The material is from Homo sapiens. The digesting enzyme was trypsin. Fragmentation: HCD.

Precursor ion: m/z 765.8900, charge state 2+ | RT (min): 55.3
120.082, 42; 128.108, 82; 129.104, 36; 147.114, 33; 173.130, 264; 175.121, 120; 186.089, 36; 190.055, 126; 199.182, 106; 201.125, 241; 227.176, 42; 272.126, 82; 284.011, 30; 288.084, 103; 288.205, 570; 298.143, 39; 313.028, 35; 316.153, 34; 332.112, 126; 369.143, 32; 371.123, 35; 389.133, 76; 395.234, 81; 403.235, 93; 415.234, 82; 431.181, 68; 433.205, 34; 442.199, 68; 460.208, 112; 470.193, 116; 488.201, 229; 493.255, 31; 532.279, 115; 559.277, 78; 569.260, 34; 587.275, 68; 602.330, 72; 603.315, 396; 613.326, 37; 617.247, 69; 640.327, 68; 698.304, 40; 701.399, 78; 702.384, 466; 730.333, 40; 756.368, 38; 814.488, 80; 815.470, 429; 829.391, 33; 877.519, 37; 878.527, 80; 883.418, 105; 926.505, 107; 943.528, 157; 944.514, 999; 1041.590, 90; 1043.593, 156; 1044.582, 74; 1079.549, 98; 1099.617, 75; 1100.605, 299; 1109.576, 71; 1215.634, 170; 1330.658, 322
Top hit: VTDDGVELVAEN(+0.98)LR
Match confidence: 99%
PTMs: deamidation on N12
Molecular formula: C64H107N17O26
Mass error: +5.3 ppm
Bonds covered: 12 of 13
Organism: Homo sapiens
Marked peaks:
- y8, 944.514
- y2, 288.205
- y6, 702.384
- y7, 815.470
- y5, 603.315
- y12, 1330.658
- y10, 1100.605
- a2, 173.130
- b2, 201.125
- b5, 488.201
- y11, 1215.634
- y9, 1043.593
- internal TDD, 332.112
- y1, 175.121
- b5-H2O, 470.193
- y4, 532.279
- a5, 460.208
- y8-H2O, 926.505
- internal DDG, 288.084
- y3, 403.235
- internal DGV, 272.126
- a6, 559.277
- internal TDDG, 389.133
- b6, 587.275
- b4, 431.181
- b7-H2O, 698.304
- b3-H2O, 298.143
- b6-H2O, 569.260
- b3, 316.153